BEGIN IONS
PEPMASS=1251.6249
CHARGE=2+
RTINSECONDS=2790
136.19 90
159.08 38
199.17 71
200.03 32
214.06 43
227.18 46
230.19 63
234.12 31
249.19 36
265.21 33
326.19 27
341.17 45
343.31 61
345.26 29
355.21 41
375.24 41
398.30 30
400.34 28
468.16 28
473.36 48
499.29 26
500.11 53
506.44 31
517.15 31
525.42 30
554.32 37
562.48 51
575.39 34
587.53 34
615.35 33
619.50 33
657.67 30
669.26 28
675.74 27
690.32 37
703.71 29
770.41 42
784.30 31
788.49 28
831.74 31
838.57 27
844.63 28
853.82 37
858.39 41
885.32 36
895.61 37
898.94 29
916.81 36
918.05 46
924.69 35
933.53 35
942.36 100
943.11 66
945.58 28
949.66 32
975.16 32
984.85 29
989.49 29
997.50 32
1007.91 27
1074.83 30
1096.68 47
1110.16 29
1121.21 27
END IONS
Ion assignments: 136.19 immonium Y, 199.17 a2, 227.18 b2, 234.12 y2, 473.36 b4-H2O, 562.48 y5, 619.50 b5, 675.74 y6, 844.63 b7, 933.53 y8, 1096.68 y9
Candidate: LLYTQPQDVNYAYEELNTISK [0.90]
Modified residues: none; Elemental formula: C113H172N26O38; Calculated mass: 2501.2326 Da; Cleavages seen: 8 of 20; Stretches of unproven order: Y3-Q5, P6-Q7, D8-A12, N17-I19, S20-K21

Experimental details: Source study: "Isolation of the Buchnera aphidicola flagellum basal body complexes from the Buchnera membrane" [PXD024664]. This sample is of Buchnera aphidicola str. APS (Acyrthosiphon pisum) origin. Sample details: strain: APS (symbiont of Acyrthosiphon pisum); material: Buchnera cells isolated from pea aphids; host: Acyrthosiphon pisum line LSR1, 4th instar. The enzyme used for digestion was trypsin. The experiment used Orbitrap Fusion as its mass spectrometer. Fragment tolerance: 0.5 m/z.